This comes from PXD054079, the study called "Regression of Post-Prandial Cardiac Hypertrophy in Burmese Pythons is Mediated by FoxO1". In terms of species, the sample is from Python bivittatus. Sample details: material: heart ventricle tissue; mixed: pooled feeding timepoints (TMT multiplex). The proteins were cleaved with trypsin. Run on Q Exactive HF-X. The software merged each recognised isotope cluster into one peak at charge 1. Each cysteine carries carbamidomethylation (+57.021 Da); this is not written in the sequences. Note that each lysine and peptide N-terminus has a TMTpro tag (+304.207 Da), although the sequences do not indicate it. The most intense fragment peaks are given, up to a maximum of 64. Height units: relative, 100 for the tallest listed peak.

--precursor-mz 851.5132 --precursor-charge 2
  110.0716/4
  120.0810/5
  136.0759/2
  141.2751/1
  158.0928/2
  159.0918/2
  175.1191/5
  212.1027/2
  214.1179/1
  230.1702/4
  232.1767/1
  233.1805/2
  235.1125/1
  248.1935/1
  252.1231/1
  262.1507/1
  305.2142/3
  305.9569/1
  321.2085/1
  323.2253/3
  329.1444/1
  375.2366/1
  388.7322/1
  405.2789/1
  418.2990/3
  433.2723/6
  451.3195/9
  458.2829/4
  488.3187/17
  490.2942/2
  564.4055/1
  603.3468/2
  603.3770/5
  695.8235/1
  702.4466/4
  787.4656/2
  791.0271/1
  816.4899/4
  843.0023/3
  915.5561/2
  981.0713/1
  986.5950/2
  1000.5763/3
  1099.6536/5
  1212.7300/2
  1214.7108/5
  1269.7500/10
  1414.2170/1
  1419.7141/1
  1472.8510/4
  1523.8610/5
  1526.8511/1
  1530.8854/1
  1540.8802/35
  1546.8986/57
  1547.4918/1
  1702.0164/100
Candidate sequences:
1. QGLVNVALDILSR - 99%
Mods: only the fixed ones
Chemical formula: C69[13C]7H133N19[15N]2O22
Intensity explained: 53%
Cleavages seen: 12 of 12
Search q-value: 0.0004
Order not shown by the fragments: none
Fragment ions: 158.0928 (y1-NH3); 175.1191 (y1); 262.1507 (y2); 305.2142 (tag ion); 375.2366 (y3); 405.2789 (a1); 433.2723 (b1); 488.3187 (y4); 490.2942 (b2); 603.3468 (y5); 603.3770 (b3); 702.4466 (b4); 787.4656 (y7); 816.4899 (b5); 843.0023 (p-NH3 2+); 915.5561 (b6); 986.5950 (b7); 1000.5763 (y9); 1099.6536 (y10); 1212.7300 (y11); 1214.7108 (b9); 1269.7500 (y12); 1702.0164 (p)